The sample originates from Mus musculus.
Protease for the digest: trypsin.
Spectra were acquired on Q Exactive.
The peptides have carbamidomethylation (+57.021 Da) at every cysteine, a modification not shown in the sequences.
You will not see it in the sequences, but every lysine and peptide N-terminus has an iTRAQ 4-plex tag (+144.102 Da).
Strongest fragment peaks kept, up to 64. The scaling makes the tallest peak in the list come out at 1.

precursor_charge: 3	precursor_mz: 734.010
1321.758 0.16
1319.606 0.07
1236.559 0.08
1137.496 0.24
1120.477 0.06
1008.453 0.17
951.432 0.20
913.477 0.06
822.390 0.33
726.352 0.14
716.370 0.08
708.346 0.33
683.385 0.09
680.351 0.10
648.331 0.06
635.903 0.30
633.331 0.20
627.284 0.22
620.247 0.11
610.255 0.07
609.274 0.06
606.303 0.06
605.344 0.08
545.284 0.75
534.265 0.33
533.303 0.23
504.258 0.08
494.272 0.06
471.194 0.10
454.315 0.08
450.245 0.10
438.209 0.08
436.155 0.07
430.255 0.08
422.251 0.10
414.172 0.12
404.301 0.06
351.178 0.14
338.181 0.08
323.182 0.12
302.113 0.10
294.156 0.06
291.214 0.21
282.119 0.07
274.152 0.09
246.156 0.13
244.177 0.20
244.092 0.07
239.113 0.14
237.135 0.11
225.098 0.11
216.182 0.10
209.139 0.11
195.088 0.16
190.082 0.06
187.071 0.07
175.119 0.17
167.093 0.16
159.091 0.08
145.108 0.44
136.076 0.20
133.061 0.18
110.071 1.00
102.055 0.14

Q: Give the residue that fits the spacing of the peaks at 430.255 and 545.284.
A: Spacing 115.029 -> aspartate (D), residue mass 115.027.

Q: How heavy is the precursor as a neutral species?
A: Mass (neutral) 2199.008 Da, computed as (m/z − 1.00728) × 3.

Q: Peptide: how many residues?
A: Peptide length = 19 residues.

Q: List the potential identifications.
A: {"VWDYNEGEVTHVGVGHSGN": "99%"}

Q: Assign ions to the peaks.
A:
immonium E: 102.06
immonium H: 110.07
y1: 133.06
immonium Y: 136.08
whole tag: 145.11
immonium W: 159.09
int. GH-CO: 167.09
int. EG: 187.07
y2: 190.08
int. GH: 195.09
int. HV-CO: 209.14
a1: 216.18
int. HS: 225.10
int. HV: 237.14
int. TH: 239.11
int. NE: 244.09
b1: 244.18
int. GHS: 282.12
int. HVG: 294.16
int. WD: 302.11
int. VTH: 338.18
int. GVGH: 351.18
y4: 414.17
b2: 430.26
y5: 471.19
b3: 545.28
y7-H2O: 609.27
y7-NH3: 610.26
y7: 627.28
a4: 680.35
b4: 708.35
y8: 726.35
b5: 822.39
b6: 951.43
b7: 1008.45
b8-NH3: 1120.48
b8: 1137.50
b9: 1236.56
b10-H2O: 1319.61

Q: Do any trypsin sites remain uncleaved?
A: Zero missed sites.

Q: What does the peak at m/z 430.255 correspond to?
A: For m/z 430.255, the assignment is b2: the first 2 residues (VW), charge 1+.

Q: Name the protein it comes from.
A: Cilia- and flagella-associated protein 52 (Cfap52, Q5F201), residues 571 to 589.